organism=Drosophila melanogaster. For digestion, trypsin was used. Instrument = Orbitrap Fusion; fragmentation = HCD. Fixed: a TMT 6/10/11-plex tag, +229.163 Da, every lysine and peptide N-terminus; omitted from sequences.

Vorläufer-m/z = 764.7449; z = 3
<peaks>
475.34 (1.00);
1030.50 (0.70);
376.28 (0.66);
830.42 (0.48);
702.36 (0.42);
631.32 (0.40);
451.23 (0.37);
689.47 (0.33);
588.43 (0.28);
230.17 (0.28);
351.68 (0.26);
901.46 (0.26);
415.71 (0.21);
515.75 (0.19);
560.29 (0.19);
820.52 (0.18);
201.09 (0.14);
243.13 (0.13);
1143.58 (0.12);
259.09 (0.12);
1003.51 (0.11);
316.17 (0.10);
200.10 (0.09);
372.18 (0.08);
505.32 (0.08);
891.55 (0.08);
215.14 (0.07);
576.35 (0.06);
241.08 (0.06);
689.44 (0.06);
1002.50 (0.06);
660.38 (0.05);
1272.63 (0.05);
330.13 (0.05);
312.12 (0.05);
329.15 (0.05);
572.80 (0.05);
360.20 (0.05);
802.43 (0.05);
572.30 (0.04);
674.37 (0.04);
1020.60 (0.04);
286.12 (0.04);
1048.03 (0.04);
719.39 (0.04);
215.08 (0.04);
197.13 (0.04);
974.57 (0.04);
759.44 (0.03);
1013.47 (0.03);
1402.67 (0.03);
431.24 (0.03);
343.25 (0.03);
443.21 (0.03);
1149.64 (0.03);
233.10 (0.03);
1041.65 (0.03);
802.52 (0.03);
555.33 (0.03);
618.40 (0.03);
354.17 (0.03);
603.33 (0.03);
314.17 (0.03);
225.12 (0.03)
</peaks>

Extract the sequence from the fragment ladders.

Precursor record: m/z 764.7449 | charge 3+ | neutral mass 2291.213 Da.

y ladder, starting at 19.018 for water plus a proton, read from the C-terminus:
y1 376.28: +357.26 = K(+229.16)
y2 475.34: +99.06 = V
y3 588.43: +113.09 = L/I
y4 689.47: +101.04 = T
y5 820.52: +131.05 = M
y6 891.55: +71.03 = A
y7 1020.60: +129.05 = E
y8 1149.64: +129.04 = E
From the last y ion to the whole peptide (MH+): 1142.58 = residues left unassigned

b series, N-terminal end first, starting from the mass of a proton (1.007):
b2 431.24: +430.23 = maybe N + S, after taking off the terminal +229.16; order not shown
b3 560.29: +129.05 = E
b4 631.32: +71.03 = A
b5 702.36: +71.04 = A
b6 830.42: +128.06 = Q
b7 901.46: +71.04 = A
b8 1030.50: +129.04 = E
b9 1143.58: +113.08 = L/I
b10 1272.63: +129.05 = E

Together the steps give {430.23}EAAQAELEEAMTLVK, with each open stretch written as its mass. L = Leu or Ile.

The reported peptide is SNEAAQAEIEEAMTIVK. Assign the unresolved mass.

- [TMT6plex]-SN: calculated 430.238, observed 430.23
The peptide's calculated mass is 2291.208 Da.

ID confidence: 99%
Assignments: {"197.13": "int. TI-H2O", "200.10": "int. AQ", "201.09": "int. EA", "215.08": "int. MT-H2O", "215.14": "int. TI", "225.12": "int. EI-H2O", "230.17": "intact tag", "233.10": "int. MT", "241.08": "int. EE-H2O", "243.13": "int. EI", "259.09": "int. EE", "312.12": "int. EEA-H2O", "314.17": "int. AEI", "329.15": "int. QAE", "330.13": "int. EEA", "354.17": "int. EIE-H2O", "372.18": "int. EIE", "376.28": "y1", "431.24": "b2", "443.21": "int. AEIE", "475.34": "y2", "560.29": "b3", "588.43": "y3", "603.33": "a4", "631.32": "b4", "674.37": "a5", "689.47": "y4", "702.36": "b5", "802.43": "a6", "820.52": "y5", "830.42": "b6", "891.55": "y6", "901.46": "b7", "1002.50": "a8", "1013.47": "b8-NH3", "1020.60": "y7", "1030.50": "b8", "1143.58": "b9", "1149.64": "y8", "1272.63": "b10"}